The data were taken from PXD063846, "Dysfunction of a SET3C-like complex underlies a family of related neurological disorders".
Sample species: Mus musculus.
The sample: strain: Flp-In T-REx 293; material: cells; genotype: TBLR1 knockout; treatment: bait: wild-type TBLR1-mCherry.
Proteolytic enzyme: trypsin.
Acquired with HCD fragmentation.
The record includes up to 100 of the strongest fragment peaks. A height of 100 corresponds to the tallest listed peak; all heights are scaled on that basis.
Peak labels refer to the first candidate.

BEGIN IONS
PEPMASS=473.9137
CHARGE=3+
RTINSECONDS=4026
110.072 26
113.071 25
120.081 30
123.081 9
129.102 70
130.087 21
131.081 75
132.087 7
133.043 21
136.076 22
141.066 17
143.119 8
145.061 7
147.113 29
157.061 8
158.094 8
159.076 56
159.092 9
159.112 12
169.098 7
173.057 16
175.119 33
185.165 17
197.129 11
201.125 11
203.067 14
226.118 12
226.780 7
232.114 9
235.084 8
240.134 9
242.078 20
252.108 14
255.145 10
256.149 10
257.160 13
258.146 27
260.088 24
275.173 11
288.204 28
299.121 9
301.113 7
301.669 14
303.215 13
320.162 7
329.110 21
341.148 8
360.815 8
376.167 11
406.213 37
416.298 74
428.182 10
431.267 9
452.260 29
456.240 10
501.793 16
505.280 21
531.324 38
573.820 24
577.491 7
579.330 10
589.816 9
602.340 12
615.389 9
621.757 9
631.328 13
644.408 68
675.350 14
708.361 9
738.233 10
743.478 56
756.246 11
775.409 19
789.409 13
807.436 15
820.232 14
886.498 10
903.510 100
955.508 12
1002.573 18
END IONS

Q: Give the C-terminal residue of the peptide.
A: Lysine, K.

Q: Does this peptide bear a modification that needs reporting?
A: Yes, modified as follows: carbamidomethylation on C7.

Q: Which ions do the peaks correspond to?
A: y1-H2O = 129.102; y1-NH3 = 130.087; a2 = 131.081; immonium C(cam) = 133.043; b2-H2O = 141.066; int. GS = 145.061; y1 = 147.113; b2 = 159.076; int. DG = 173.057; int. SD = 203.067; int. SDG-H2O = 242.078; y4-H2O++ = 257.160; int. SDG = 260.088; y2 = 303.215; y3 = 416.298; y7++ = 452.260; y8++ = 501.793; y4 = 531.324; y10++ = 573.820; y11++ = 631.328; y5 = 644.408; y6 = 743.478; y7 = 903.510; y8 = 1002.573

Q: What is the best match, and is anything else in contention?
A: ASDGSVC[Carbamidomethyl]VLDLRK (confidence 99%)

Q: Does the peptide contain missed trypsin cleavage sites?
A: Count: 1. Location: after R12.

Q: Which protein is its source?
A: F-box-like/WD repeat-containing protein TBL1X (Tbl1x, Q9QXE7), residues 515 to 527; it is shared, with other genes numbering 1.

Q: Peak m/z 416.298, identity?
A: You are looking at y3 at m/z 416.298, which corresponds to the last 3 residues (LRK), charge 1+.